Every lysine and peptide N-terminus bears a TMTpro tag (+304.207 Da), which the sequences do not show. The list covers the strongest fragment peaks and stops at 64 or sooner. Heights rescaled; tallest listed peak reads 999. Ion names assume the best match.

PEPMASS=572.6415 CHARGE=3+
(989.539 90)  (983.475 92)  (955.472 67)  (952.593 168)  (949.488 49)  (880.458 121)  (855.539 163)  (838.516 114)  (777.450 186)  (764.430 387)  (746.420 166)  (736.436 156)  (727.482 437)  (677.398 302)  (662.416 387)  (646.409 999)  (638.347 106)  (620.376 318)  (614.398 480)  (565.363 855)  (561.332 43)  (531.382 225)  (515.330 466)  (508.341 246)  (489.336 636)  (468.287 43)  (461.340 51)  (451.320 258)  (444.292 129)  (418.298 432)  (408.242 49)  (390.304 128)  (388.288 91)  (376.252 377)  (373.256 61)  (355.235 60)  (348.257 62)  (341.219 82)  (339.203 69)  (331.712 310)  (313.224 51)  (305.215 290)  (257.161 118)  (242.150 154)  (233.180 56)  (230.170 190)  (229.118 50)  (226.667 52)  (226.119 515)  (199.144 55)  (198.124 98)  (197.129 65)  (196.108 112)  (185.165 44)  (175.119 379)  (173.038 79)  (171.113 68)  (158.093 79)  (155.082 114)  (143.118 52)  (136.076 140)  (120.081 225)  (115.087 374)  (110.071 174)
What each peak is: 451.320 (y1+ +K); 508.341 (y2+ +G); 565.363 (y3+ +G); 662.416 (y4+ +P); 331.712 (y4++); 418.298 (b1+ +I); 531.382 (b2+ +L); 646.409 (b3+ +D); 777.450 (b4+ +M); 880.458 (b5+ +C); 983.475 (b6+ +C); 390.304 (a1+); 955.472 (a6+); 226.119 (int APG); 305.215 (whole tag)
Peptide candidates:
* ILDMCCAPGGK - 0.99
Formula: C61[13C]14H128N14[15N]4O20S3; Theoretical neutral mass: 1714.9066 Da; Mass error: -2.3 ppm; Matched intensity: 39%; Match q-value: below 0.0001; Source protein: 28S rRNA (cytosine(4447)-C(5))-methyltransferase (NOP2, P46087); Location: 388-398

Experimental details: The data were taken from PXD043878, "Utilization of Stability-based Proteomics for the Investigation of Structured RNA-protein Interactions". Taxon: Homo sapiens. Digestion protease: trypsin. Acquisition: HCD on Orbitrap Exploris 480.